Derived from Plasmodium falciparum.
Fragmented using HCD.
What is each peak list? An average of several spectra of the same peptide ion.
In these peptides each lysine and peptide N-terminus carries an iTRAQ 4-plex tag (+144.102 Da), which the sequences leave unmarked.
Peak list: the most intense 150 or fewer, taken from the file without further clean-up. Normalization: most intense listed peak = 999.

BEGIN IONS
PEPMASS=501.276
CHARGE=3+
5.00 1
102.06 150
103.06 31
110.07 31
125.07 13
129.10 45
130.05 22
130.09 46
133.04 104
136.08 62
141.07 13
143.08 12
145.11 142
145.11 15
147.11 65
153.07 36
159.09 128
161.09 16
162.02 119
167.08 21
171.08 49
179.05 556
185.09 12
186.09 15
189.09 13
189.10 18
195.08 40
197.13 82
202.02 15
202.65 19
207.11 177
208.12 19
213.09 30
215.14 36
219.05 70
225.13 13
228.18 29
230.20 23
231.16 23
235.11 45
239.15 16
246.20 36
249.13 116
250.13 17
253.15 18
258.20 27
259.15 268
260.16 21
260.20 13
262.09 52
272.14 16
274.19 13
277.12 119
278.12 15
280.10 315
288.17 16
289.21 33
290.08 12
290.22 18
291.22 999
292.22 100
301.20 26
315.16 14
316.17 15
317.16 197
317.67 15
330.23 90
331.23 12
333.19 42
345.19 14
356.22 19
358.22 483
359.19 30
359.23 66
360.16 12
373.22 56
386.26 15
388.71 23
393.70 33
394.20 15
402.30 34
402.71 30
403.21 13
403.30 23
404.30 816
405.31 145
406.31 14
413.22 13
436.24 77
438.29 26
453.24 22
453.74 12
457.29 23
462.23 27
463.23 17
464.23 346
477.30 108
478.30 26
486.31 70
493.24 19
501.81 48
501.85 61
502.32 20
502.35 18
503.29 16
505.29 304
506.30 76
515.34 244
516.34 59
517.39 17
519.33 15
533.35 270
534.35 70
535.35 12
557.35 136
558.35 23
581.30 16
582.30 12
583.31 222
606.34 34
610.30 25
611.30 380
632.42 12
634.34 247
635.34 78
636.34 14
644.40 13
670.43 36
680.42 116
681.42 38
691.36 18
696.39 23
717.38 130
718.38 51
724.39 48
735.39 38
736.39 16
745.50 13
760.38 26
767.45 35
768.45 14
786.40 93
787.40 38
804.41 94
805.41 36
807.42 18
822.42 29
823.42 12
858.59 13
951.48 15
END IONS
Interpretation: NVFETSFELK - confident
Modified residues: only the fixed ones
Elemental formula: C64[13C]6H108N14[15N]2O20
Calculated mass: 1500.8068 Da
Cleavages seen: 9 of 9
Protein: Signal peptidase complex subunit 2 (SPC25, Q9NFA0)
Protein positions: 137-146
Protein's organism: Plasmodium falciparum
Annotated peaks:
mz,ion
291.22,y1
404.30,y2
202.65,y2++
533.35,y3
680.42,y4
767.45,y5
259.15,b1
358.22,b2
505.29,b3
634.34,b4
735.39,b5
822.42,b6
274.19,y1-NH3
515.34,y3-H2O
717.38,b5-H2O
804.41,b6-H2O
951.48,b7-H2O
231.16,a1
330.23,a2
477.30,a3
606.34,a4
161.09,internal TS-CO
171.08,internal TS-H2O
189.09,internal TS
207.11,internal SF-CO
235.11,internal SF
249.13,internal FE-CO
277.12,internal FE
102.06,imm(E)
145.11,tag ion
208.12,internal SF-CO isotope
250.13,internal FE-CO isotope
260.16,b1 isotope
278.12,internal FE isotope
292.22,y1 isotope
331.23,a2 isotope
359.23,b2 isotope
405.31,y2 isotope
406.31,y2 2nd isotope
478.30,a3 isotope
506.30,b3 isotope
516.34,y3-H2O isotope
534.35,y3 isotope
535.35,y3 2nd isotope
635.34,b4 isotope
636.34,b4 2nd isotope
681.42,y4 isotope
718.38,b5-H2O isotope
736.39,b5 isotope
768.45,y5 isotope
805.41,b6-H2O isotope
823.42,b6 isotope